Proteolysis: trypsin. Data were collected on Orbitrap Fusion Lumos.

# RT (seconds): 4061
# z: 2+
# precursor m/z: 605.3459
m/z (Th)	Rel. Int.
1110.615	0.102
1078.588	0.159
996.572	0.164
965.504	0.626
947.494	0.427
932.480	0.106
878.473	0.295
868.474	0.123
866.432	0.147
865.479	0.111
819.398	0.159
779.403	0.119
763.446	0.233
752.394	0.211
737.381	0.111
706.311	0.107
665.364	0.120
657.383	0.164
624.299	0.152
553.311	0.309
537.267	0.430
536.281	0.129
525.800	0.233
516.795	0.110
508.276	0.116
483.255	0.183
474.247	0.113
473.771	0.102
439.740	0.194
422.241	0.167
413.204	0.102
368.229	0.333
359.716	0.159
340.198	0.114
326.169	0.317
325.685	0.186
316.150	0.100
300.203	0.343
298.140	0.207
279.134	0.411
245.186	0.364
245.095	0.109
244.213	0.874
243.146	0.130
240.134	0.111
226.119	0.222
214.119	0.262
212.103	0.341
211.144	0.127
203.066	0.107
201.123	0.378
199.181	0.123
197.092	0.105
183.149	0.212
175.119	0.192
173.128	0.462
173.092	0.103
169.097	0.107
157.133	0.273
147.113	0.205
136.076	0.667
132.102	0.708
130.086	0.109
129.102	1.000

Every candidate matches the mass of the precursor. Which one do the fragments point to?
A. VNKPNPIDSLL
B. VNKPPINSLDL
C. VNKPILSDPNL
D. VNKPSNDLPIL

A fits best. Count the b and y ions that match: 15 for A, 7 for B, 6 for C and 9 for D.

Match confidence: 99%
Peaks accounted for: {"132.102": "y(1)", "965.504": "b(9)", "537.267": "PNPID internal", "947.494": "b(9)-H2O", "245.186": "y(2)", "326.169": "PID internal", "553.311": "b(5)", "878.473": "b(8)", "214.119": "b(2)", "763.446": "b(7)", "298.140": "IDS-H2O internal", "439.740": "b(8)^2", "325.685": "b(6)^2", "483.255": "b(9)^2", "422.241": "b(4)-NH3", "996.572": "y(9)", "657.383": "y(6)", "1078.588": "b(10)", "624.299": "PNPIDS internal", "536.281": "b(5)-NH3", "868.474": "y(8)", "340.198": "NKP internal", "474.247": "b(9)-H2O^2", "197.092": "b(2)-NH3", "1110.615": "y(10)", "413.204": "PIDS internal", "316.150": "IDS internal"}